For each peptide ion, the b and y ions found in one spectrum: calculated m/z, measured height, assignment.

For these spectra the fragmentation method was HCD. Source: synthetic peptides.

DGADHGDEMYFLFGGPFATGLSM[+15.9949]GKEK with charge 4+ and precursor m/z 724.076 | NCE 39
147.11 ... 34 "y1"
244.09 ... 7 "b3"
270.15 ... 5 "y7(3+)"
276.16 ... 11 "y2"
404.25 ... 7 "y3"
433.23 ... 7 "y8(2+)"
461.27 ... 31 "y4"
496.18 ... 28 "b5"
519.27 ... 7 "y10(2+)"
553.20 ... 23 "b6"
608.31 ... 12 "y5"
641.33 ... 23 "y12(2+)"
668.23 ... 34 "b7"
669.84 ... 9 "y13(2+)"
695.34 ... 32 "y6"
698.35 ... 28 "y14(2+)"
771.88 ... 16 "y15(2+)"
797.27 ... 84 "b8"
808.42 ... 7 "y7"
828.43 ... 9 "y16(2+)"
865.44 ... 44 "y8"
928.31 ... 100 "b9"
966.49 ... 51 "y9"
1037.53 ... 31 "y10"
1091.37 ... 77 "b10"
1184.60 ... 7 "y11"
1238.44 ... 28 "b11"
1281.65 ... 6 "y12"

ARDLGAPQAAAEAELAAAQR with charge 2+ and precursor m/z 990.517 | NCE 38
175.12 ... 79 "y1"
228.15 ... 24 "b2"
303.18 ... 9 "y2"
343.17 ... 58 "b3"
374.21 ... 14 "y3"
445.25 ... 17 "y4"
456.26 ... 14 "b4"
476.25 ... 26 "b10(2+)"
511.77 ... 23 "b11(2+)"
513.28 ... 13 "b5"
516.29 ... 17 "y5"
576.29 ... 27 "b12(2+)"
584.32 ... 52 "b6"
611.81 ... 14 "b13(2+)"
629.37 ... 57 "y6"
676.33 ... 23 "b14(2+)"
681.37 ... 4 "b7"
698.86 ... 11 "y14(2+)"
732.88 ... 3 "b15(2+)"
758.42 ... 12 "y7"
809.43 ... 20 "b8"
829.45 ... 47 "y8"
880.46 ... 16 "b9"
951.50 ... 24 "b10"
958.50 ... 27 "y9"
1022.54 ... 17 "b11"
1029.53 ... 36 "y10"
1100.57 ... 43 "y11"
1151.58 ... 33 "b12"
1171.61 ... 43 "y12"
1222.62 ... 8 "b13"
1299.67 ... 12 "y13"
1351.66 ... 44 "b14"
1396.72 ... 100 "y14"
1464.74 ... 3 "b15"
1467.76 ... 5 "y15"
1524.78 ... 16 "y16"
1535.78 ... 4 "b16"
1637.86 ... 13 "y17"
1752.89 ... 4 "y18"

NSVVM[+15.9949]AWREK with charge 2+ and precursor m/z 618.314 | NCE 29
147.11 ... 41 "y1"
202.08 ... 42 "b2"
301.15 ... 99 "b3"
400.22 ... 21 "b4"
432.26 ... 21 "y3"
468.24 ... 45 "y7(2+)"
517.78 ... 49 "y8(2+)"
547.25 ... 9 "b5"
561.29 ... 41 "y9(2+)"
689.37 ... 51 "y5"
836.41 ... 70 "y6"
935.48 ... 100 "y7"
1034.55 ... 22 "y8"

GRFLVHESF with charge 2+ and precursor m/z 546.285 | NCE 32
166.09 ... 24 "y1"
214.13 ... 3 "b2"
253.12 ... 16 "y2"
355.71 ... 100 "b6(2+)"
361.20 ... 2 "b3"
382.16 ... 3 "y3"
420.23 ... 90 "b7(2+)"
463.75 ... 57 "b8(2+)"
474.28 ... 13 "b4"
517.77 ... 1 "y8(2+)"
519.22 ... 14 "y4"
573.35 ... 93 "b5"
618.29 ... 2 "y5"
710.41 ... 44 "b6"
731.37 ... 1 "y6"
839.45 ... 9 "b7"
878.44 ... 1 "y7"
926.48 ... 1 "b8"